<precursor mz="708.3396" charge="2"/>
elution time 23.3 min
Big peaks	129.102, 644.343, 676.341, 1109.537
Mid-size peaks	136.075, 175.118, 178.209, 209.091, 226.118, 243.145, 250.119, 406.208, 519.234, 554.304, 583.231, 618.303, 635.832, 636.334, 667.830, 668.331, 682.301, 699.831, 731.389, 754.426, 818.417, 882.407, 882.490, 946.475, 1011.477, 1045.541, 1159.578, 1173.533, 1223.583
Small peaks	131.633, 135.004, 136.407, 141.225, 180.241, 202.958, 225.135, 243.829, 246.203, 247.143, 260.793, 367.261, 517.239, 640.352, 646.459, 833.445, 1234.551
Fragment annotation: imm. Y = 136.075; y1 = 175.118; b2-H2O = 225.135; b2-NH3 = 226.118; b2 = 243.145; b3 = 406.208; b4-NH3 = 517.239; y4-CH4SO = 519.234; y4 = 583.231; y5-CH4SO = 618.303; precursor-CH4SO++ = 676.341; y5 = 682.301; precursor-NH3++ = 699.831; y6-CH4SO = 731.389; y7-CH4SO = 818.417; b7 = 833.445; y7 = 882.407; y8-CH4SO = 946.475; y9-CH4SO = 1109.537; y9 = 1173.533; y10-CH4SO = 1223.583
Candidate peptides:
- KNYQSIVNM(ox)M(ox)R (confidence 99%)
PTMs: oxidation on M9 and oxidation on M10; Precursor mass error: -3.6 ppm; Intensity explained: 52%; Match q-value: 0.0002; Protein match: Candidate alpha-glycosyltransferase Glycosyltransferase family 4 (Fjoh_2517, A5FGX9); Location: 194-204; Species: Flavobacterium johnsoniae; Observed mass: 1414.665 Da; Stretches of unproven order: K1-N2, S5-I6, N8-M10

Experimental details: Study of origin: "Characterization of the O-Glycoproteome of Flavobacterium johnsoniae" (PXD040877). The sample was sourced from Flavobacterium johnsoniae UW101. Proteolytic enzyme: trypsin. Acquisition instrument: Orbitrap Fusion Lumos.